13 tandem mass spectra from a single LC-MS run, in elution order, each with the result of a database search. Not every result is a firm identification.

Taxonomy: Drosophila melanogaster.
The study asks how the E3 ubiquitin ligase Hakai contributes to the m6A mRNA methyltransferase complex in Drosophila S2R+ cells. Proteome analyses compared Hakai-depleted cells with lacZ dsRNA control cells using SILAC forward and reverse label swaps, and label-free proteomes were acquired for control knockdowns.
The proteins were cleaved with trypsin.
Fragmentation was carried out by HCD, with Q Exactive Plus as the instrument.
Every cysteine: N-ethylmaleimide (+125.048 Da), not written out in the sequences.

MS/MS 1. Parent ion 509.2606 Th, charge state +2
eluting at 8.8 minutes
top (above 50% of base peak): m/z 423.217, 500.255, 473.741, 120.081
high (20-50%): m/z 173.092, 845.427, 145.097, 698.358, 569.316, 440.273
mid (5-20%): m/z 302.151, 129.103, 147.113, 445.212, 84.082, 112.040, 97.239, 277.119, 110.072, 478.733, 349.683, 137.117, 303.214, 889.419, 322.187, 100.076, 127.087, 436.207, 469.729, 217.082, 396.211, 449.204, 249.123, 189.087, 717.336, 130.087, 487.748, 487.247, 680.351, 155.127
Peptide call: ATFEEHRK
ID confidence: very high, 99%
Next best: n/a
Identified fragments:
- 423.22: y6 2+
- 500.26: precursor-H2O 2+
- 473.74: y7 2+
- 120.08: immonium F
- 173.09: b2
- 845.43: y6
- 145.10: a2
- 698.36: y5
- 569.32: y4
- 440.27: y3
- 302.15: b3-H2O
- 129.10: y1-H2O
- 147.11: y1
- 84.08: immonium K-NH3
- 277.12: int. FE
- 110.07: immonium H
- 349.68: y5 2+
- 303.21: y2
- 436.21: b7 2+
- 449.20: b4
- 249.12: int. TF
- 130.09: y1-NH3
- 680.35: y5-H2O

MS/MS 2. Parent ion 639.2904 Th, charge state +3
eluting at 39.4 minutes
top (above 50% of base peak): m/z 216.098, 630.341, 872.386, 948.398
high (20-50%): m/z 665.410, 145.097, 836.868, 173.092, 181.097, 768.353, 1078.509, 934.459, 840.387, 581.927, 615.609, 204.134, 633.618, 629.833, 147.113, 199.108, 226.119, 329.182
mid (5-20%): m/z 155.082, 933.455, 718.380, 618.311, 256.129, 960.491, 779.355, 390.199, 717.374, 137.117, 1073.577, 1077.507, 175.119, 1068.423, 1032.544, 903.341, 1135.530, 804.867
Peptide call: ATADEM[Oxidation]TKFHSDEYVR
ID confidence: high, 90%
Next best: n/a
Identified fragments:
- 872.39: y14 2+
- 145.10: a2
- 836.87: y13 2+
- 173.09: b2
- 768.35: y6
- 840.39: y14-CH4SO 2+
- 581.93: y14 3+
- 615.61: y15 3+
- 633.62: precursor-NH3 3+
- 226.12: b3-H2O
- 155.08: b2-H2O
- 779.36: y12 2+
- 175.12: y1
- 804.87: y13-CH4SO 2+

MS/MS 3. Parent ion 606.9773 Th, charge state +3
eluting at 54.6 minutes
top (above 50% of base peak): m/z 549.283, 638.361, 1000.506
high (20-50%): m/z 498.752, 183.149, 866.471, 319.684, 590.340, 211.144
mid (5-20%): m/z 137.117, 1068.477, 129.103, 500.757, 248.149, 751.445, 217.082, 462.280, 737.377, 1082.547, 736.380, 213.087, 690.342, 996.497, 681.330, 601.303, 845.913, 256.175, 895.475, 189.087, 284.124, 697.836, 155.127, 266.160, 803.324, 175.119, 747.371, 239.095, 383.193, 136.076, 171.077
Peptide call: KFEDEFKPNLTHTGR
ID confidence: low, 60%
Next best: n/a
Identified fragments:
- 601.30: precursor-NH3 3+
- 845.91: y14 2+
- 895.48: y8
- 175.12: y1

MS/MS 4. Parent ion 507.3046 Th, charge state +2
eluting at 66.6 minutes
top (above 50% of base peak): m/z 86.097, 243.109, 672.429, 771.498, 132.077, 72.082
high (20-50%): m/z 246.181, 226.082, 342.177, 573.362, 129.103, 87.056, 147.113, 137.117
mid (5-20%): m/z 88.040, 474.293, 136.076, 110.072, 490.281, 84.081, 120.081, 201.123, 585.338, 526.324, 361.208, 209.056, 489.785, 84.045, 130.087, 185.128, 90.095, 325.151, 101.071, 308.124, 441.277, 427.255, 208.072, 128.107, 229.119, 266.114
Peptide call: NQVVVLDVK
ID confidence: very high, 99%
Next best: n/a
Identified fragments:
- 86.10: immonium L/I
- 243.11: b2
- 672.43: y6
- 771.50: y7
- 72.08: immonium V
- 246.18: y2
- 226.08: b2-NH3
- 342.18: b3
- 573.36: y5
- 129.10: y1-H2O
- 87.06: a1
- 147.11: y1
- 88.04: immonium D
- 474.29: y4
- 84.08: immonium K-NH3
- 201.12: int. LD-CO
- 361.21: y3
- 84.05: immonium Q-NH3
- 130.09: y1-NH3
- 325.15: b3-NH3
- 101.07: immonium Q
- 441.28: y8-H2O 2+
- 427.26: int. VVLD
- 229.12: int. LD

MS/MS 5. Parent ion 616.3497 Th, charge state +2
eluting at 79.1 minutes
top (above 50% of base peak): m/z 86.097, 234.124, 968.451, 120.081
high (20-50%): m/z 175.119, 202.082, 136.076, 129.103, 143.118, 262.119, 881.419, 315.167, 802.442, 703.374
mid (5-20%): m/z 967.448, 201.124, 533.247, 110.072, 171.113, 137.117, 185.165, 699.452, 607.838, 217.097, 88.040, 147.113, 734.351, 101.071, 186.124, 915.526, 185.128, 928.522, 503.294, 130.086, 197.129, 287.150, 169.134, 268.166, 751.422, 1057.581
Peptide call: FRNDLLNIAR
ID confidence: high, 90%
Next best: n/a
Identified fragments:
- 86.10: immonium L/I
- 120.08: immonium F
- 175.12: y1
- 533.25: b4
- 699.45: y6
- 607.84: precursor-NH3 2+
- 88.04: immonium D
- 928.52: y8
- 287.15: b2-NH3
- 1057.58: b9

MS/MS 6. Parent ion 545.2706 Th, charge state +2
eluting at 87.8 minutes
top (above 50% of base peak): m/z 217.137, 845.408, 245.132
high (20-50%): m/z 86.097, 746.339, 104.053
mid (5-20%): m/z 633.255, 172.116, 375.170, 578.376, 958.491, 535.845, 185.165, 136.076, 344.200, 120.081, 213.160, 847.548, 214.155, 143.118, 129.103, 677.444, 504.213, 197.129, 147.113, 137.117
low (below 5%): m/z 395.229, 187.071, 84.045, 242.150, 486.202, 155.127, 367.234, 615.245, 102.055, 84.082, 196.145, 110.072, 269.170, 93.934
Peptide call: MLVIEECK
ID confidence: very high, 99%
Next best: n/a
Identified fragments:
- 217.14: a2
- 845.41: y6
- 245.13: b2
- 86.10: immonium L/I
- 746.34: y5
- 104.05: immonium M
- 633.26: y4
- 375.17: y2
- 958.49: y7
- 185.17: int. LV-CO
- 344.20: b3
- 213.16: int. LV
- 129.10: y1-H2O
- 504.21: y3
- 147.11: y1
- 84.05: immonium E-H2O
- 486.20: y3-H2O
- 615.25: y4-H2O
- 102.06: immonium E
- 84.08: immonium K-NH3

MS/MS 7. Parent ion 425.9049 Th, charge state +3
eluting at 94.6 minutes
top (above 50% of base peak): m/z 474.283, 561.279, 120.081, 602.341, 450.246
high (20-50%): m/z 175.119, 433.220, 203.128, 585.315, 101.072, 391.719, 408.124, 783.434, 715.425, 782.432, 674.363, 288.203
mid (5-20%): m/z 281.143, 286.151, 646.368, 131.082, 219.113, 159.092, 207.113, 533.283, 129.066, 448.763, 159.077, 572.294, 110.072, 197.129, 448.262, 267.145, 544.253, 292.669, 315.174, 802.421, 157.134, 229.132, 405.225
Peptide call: REFQLQWLR
ID confidence: very high, 99%
Next best: n/a
Identified fragments:
- 474.28: y3
- 561.28: b4
- 120.08: immonium F
- 602.34: y4
- 175.12: y1
- 433.22: b3
- 585.32: y4-NH3
- 101.07: immonium Q
- 715.43: y5
- 674.36: b5
- 288.20: y2
- 281.14: b4 2+
- 286.15: b2
- 646.37: a5
- 159.09: immonium W
- 533.28: a4
- 544.25: b4-NH3
- 802.42: b6
- 229.13: y3-NH3 2+
- 405.23: a3

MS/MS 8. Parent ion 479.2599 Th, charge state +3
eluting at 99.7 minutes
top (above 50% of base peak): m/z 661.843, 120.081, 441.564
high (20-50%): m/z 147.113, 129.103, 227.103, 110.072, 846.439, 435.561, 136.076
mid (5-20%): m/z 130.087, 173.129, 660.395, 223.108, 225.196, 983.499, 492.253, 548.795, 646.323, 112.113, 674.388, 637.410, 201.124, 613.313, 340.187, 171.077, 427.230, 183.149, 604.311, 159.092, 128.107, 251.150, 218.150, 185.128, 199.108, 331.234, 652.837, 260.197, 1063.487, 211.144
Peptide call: LPELHSLSCALK
ID confidence: very high, 99%
Next best: n/a
Identified fragments:
- 661.84: y11 2+
- 441.56: y11 3+
- 147.11: y1
- 129.10: y1-H2O
- 227.10: int. PE
- 110.07: immonium H
- 846.44: y7
- 130.09: y1-NH3
- 173.13: int. SL-CO
- 983.50: y8
- 492.25: y8 2+
- 548.80: y9 2+
- 646.32: y5
- 201.12: int. SL
- 613.31: y10 2+
- 340.19: b3
- 183.15: a2
- 604.31: y10-H2O 2+
- 251.15: int. LH
- 185.13: int. AL
- 199.11: int. PE-CO
- 331.23: y3
- 652.84: y11-H2O 2+
- 260.20: y2
- 211.14: b2

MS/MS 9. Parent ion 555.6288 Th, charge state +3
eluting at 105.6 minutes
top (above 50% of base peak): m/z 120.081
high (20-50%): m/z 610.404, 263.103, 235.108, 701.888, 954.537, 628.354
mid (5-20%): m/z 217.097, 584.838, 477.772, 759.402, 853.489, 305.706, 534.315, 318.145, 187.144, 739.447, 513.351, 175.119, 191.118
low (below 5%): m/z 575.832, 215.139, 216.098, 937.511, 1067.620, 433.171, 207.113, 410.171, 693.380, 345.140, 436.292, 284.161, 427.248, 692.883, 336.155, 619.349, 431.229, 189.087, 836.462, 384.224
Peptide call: FDFSTITNEPPLKR
ID confidence: very high, 99%
Next best: n/a
Identified fragments:
- 120.08: immonium F
- 610.40: y5
- 263.10: b2
- 235.11: a2
- 701.89: y12 2+
- 954.54: y8
- 628.35: y11 2+
- 584.84: y10 2+
- 477.77: y8 2+
- 759.40: y13 2+
- 853.49: y7
- 305.71: y5 2+
- 534.32: y9 2+
- 318.15: int. FST-H2O
- 187.14: int. TI-CO
- 739.45: y6
- 513.35: y4
- 175.12: y1
- 575.83: y10-H2O 2+
- 215.14: int. TI
- 216.10: int. TN
- 937.51: y8-NH3
- 1067.62: y9
- 410.17: b3
- 693.38: y12-NH3 2+
- 345.14: int. TNE
- 436.29: int. PPLK
- 427.25: y7 2+
- 692.88: y12-H2O 2+
- 336.16: int. FST
- 619.35: y11-H2O 2+
- 189.09: int. ST
- 836.46: y7-NH3

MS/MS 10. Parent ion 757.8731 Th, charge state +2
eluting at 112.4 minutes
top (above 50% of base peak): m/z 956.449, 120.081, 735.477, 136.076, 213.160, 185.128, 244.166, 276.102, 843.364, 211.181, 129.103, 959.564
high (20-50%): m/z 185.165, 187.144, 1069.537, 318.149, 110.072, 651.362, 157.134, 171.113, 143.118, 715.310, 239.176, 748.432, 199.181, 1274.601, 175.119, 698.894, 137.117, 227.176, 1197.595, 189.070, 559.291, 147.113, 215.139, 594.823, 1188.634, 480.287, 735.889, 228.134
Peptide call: GIM[Oxidation]QLIQNCEPK
ID confidence: very high, 99%
Next best: n/a
Identified fragments:
- 956.45: y7
- 244.17: y2
- 843.36: y6
- 129.10: y1-H2O
- 1069.54: y8
- 318.15: b3
- 171.11: b2
- 143.12: a2
- 715.31: y5
- 1197.60: y9
- 559.29: b5
- 147.11: y1

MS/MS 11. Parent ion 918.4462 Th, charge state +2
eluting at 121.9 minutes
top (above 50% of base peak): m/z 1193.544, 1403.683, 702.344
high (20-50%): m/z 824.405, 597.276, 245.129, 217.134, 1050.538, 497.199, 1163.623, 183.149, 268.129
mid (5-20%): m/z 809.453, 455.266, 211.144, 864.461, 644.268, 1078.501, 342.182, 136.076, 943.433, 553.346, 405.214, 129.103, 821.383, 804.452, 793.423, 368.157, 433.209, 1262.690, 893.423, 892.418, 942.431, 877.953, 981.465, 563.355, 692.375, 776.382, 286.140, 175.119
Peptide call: STPFPLPDVDEYTAQR
ID confidence: high, 90%
Next best: n/a
Identified fragments:
- 1193.54: y10
- 1403.68: y12
- 702.34: y12 2+
- 824.41: y14 2+
- 597.28: y10 2+
- 245.13: int. PF
- 217.13: int. PF-CO
- 183.15: int. PL-CO
- 268.13: b3-H2O
- 455.27: int. PFPL
- 211.14: int. PL
- 342.18: int. PFP
- 136.08: immonium Y
- 405.21: a4
- 433.21: b4
- 981.47: y8
- 286.14: b3
- 175.12: y1
Probable second peptide in the scan: ESQTQVIWATGLNNFK/2 at m/z 918.47, with y6 692.38, y7 793.42, y8 864.46, y9 1050.54, y10 1163.62, y11 1262.69

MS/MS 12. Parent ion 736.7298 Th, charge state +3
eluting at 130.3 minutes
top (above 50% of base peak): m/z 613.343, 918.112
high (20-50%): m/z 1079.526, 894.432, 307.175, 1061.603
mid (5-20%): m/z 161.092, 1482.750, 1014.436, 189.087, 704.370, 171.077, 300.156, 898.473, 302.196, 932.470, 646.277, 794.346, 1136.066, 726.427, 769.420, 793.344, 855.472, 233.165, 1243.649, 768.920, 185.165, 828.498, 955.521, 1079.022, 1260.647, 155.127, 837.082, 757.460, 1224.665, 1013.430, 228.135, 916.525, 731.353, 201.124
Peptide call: ADIILLDHGLYEELPQNVR
ID confidence: high, 90%
Next best: n/a
Identified fragments:
- 613.34: y5
- 307.18: y5 2+
- 1061.60: b10
- 1482.75: b13
- 300.16: b3
- 898.47: y15 2+
- 726.43: y6
- 855.47: y7
- 1224.67: b11

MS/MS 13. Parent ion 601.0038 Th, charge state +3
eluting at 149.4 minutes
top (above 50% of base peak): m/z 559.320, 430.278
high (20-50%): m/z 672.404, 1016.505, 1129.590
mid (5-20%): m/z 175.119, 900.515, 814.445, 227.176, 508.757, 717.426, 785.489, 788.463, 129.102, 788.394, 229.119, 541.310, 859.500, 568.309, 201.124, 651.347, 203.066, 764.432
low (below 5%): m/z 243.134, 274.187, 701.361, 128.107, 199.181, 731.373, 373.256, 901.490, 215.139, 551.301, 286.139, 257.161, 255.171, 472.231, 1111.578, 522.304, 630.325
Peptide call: SDLKWTGLDLIEGVVR
ID confidence: very high, 99%
Next best: n/a
Identified fragments:
- 559.32: y5
- 430.28: y4
- 672.40: y6
- 1016.51: b9
- 1129.59: b10
- 175.12: y1
- 900.52: y8
- 227.18: int. LI
- 508.76: b9 2+
- 785.49: y7
- 788.39: b7
- 229.12: int. DL
- 541.31: y5-H2O
- 201.12: int. DL-CO
- 203.07: b2
- 243.13: int. IE
- 274.19: y2
- 199.18: int. LI-CO
- 731.37: b6
- 373.26: y3
- 215.14: int. IE-CO
- 286.14: int. GLD
- 257.16: y2-NH3
- 1111.58: b10-H2O
- 630.33: b5